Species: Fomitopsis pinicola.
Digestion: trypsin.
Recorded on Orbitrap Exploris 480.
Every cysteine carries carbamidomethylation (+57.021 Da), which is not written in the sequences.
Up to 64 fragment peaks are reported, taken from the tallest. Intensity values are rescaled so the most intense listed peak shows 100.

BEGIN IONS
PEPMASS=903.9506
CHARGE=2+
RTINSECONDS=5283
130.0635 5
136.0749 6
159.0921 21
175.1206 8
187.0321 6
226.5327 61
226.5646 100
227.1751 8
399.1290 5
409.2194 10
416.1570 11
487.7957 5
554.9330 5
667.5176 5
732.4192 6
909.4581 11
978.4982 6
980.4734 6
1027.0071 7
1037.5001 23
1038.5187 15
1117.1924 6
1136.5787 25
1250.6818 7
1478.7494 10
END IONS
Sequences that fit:
1. AAWNDIVQNTWVYAR	strong, 90%
PTMs: none; Elemental formula: C83H119N23O23; Monoisotopic mass: 1805.8849 Da; Precursor error: +1.0 ppm; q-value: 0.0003; Protein: Endoplasmic reticulum Ca-transporting P-type ATPase (FOMPIDRAFT_162650, S8E5Z6); Location: 773-787; Precursor neutral mass: 1805.887 Da; Order taken from the database: A1-W3, N4-I6, N9-V12, Y13-A14
Fragment assignments: 175.12 -> y1, 409.22 -> y3, 909.46 -> y7, 1037.50 -> y8, 1136.58 -> y9, 1478.75 -> y12, 416.16 -> int. WND, 136.07 -> immonium Y, 159.09 -> immonium W